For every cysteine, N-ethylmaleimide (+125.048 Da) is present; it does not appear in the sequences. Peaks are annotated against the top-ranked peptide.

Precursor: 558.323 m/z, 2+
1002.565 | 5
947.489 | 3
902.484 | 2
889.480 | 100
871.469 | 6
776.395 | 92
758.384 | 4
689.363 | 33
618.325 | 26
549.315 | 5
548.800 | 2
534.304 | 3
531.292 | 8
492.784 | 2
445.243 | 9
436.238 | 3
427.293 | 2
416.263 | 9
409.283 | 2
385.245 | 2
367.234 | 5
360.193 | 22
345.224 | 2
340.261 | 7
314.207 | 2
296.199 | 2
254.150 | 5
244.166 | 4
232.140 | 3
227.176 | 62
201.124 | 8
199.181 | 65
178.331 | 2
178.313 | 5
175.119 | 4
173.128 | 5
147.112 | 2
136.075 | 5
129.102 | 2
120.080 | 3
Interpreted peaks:
| m/z | ion |
|---|---|
| 173.13 | internal LS-CO |
| 175.12 | y(1)+ |
| 199.18 | a(2)+ |
| 201.12 | internal LS |
| 227.18 | b(2)+ |
| 232.14 | y(2)+ |
| 296.20 | internal LLS-H2O |
| 314.21 | internal LLS |
| 340.26 | b(3)+ |
| 345.22 | y(3)+ |
| 385.25 | internal LLSA |
| 409.28 | b(4)-H2O+ |
| 416.26 | y(4)+ |
| 427.29 | b(4)+ |
| 436.24 | y(9)-H2O++ |
| 445.24 | y(9)++ |
| 492.78 | y(10)-H2O++ |
| 531.29 | y(5)+ |
| 549.32 | p-H2O++ |
| 618.33 | y(6)+ |
| 689.36 | y(7)+ |
| 758.38 | y(8)-H2O+ |
| 776.40 | y(8)+ |
| 871.47 | y(9)-H2O+ |
| 889.48 | y(9)+ |
| 1002.57 | y(10)+ |
Shortlist:
1. LLLSASDALGR - 99%
Mods: none; Molecular formula: C48H86N14O16; Calculated monoisotopic mass: 1114.6346 Da; Share of listed intensity explained: 88%; Bonds covered: 10 of 10; Precursor neutral mass: 1114.631 Da; Residues the ladder does not order: none

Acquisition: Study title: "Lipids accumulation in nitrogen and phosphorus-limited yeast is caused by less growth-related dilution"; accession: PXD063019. Species listed for the study: Yarrowia lipolytica and Rhodotorula toruloides. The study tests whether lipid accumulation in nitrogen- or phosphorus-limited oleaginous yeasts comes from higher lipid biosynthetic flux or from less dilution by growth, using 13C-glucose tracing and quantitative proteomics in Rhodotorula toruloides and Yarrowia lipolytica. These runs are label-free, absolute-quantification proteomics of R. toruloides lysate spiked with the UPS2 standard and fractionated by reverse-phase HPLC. For digestion, trypsin was used. The fragments were produced by HCD.